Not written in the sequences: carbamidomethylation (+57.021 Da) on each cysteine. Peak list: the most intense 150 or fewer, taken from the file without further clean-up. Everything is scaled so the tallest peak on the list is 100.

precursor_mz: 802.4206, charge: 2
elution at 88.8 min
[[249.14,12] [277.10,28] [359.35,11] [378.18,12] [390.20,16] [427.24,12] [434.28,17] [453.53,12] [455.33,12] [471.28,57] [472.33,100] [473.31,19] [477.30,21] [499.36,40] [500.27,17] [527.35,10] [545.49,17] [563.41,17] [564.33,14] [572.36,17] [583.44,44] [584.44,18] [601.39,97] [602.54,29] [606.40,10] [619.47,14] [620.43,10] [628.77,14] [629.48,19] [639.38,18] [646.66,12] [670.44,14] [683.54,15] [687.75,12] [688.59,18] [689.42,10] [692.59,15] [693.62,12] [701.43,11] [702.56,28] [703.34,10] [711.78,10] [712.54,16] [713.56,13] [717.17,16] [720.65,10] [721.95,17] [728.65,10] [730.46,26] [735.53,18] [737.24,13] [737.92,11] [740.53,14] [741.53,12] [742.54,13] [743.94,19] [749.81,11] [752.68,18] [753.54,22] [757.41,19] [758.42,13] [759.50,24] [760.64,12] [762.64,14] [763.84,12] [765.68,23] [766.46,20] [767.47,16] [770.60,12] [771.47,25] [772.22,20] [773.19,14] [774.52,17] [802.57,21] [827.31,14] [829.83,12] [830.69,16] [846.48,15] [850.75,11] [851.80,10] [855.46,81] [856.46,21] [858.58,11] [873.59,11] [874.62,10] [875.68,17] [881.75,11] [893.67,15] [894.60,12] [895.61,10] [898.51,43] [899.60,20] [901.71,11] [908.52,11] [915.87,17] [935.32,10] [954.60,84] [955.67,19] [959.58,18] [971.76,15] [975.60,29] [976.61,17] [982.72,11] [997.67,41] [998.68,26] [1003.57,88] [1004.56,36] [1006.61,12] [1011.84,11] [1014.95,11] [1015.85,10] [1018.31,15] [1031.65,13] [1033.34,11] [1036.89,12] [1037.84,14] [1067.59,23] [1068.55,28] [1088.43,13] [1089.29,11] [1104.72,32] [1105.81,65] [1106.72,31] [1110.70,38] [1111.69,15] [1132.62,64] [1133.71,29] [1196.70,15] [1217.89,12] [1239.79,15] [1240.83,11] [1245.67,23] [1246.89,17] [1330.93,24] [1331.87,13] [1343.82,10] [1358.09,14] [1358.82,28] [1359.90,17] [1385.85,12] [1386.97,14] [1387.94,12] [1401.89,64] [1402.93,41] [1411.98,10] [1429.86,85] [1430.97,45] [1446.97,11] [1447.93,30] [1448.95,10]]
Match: VTFELVYEELLAR + a sodium ion in place of a proton (+21.982 Da) (site open) (confidence 0.90)
Neutral mass: 1602.827 Da
Interpreted peaks: 472.33 y4, 601.39 y5, 1003.57 b8, 1429.86 b12, 1105.81 y9, 1132.62 b9, 471.28 a4, 1430.97 b12 isotope, 499.36 b4, 1004.56 b8 isotope, 1106.72 y9 isotope, 602.54 y5 isotope, 1133.71 b9 isotope, 1358.82 b11, 730.46 y6, 1245.67 b10, 473.31 y4 isotope, 500.27 b4 isotope, 1359.90 b11 isotope, 893.67 y7, 359.35 y3

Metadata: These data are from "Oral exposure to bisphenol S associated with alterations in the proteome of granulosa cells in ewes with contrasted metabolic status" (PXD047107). Organism: Ovis aries. Protease: trypsin. The instrument in this experiment was LTQ Orbitrap Velos. Fragment m/z values are accurate only to about 0.5.